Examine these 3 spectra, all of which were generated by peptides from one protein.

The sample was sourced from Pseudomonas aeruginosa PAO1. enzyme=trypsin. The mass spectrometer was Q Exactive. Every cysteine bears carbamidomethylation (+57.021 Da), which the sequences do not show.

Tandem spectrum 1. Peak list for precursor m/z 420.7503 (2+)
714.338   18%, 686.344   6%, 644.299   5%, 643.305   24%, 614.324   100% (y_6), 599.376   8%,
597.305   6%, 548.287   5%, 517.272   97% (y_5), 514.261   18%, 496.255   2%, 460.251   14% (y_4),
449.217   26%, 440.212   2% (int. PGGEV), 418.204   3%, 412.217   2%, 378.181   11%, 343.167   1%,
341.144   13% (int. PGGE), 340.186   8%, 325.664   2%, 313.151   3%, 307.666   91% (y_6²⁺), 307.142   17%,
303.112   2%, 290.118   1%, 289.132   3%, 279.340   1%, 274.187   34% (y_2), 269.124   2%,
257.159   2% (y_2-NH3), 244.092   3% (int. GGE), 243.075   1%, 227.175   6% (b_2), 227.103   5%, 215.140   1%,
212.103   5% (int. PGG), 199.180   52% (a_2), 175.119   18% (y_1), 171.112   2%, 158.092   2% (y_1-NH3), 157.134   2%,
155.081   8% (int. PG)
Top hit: LIPGGEVR
Assignment confidence: 0.99

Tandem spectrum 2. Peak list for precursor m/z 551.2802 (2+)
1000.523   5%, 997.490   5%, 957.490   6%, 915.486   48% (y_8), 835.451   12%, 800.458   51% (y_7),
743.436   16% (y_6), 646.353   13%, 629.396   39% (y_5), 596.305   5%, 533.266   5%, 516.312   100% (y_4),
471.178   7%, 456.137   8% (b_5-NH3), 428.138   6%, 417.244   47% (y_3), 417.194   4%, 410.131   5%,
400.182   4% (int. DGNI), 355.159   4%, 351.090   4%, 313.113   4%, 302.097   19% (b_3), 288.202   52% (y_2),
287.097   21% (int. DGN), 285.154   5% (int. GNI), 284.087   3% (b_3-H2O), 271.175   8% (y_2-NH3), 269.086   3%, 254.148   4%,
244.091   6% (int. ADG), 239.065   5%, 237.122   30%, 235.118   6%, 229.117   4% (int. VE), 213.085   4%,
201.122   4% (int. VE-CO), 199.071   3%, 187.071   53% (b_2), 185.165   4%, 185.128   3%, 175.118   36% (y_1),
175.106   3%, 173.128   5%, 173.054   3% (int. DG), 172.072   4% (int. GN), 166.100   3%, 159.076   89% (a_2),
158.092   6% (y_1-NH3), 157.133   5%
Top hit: DADGNIVELR
Assignment confidence: 0.99

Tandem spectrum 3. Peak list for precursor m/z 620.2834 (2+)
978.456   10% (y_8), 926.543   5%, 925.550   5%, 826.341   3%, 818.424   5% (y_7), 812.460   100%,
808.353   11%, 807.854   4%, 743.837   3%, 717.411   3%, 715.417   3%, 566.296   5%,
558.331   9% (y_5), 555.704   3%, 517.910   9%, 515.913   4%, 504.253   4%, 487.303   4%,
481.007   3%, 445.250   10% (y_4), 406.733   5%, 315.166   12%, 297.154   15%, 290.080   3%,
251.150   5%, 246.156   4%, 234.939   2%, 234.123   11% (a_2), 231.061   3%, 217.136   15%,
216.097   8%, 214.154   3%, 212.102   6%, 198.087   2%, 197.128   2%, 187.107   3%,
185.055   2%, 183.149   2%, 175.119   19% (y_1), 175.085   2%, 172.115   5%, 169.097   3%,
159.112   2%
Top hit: NFCEMIGVNR
Assignment confidence: 0.99

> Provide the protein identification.
Glutamine--tRNA ligase (glnS, Q9I2U8).

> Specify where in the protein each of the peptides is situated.
NFCEMIGVNR (310-319), LIPGGEVR (405-412), DADGNIVELR (427-436).

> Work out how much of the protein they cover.
Out of 556 residues, 28; that is 5%.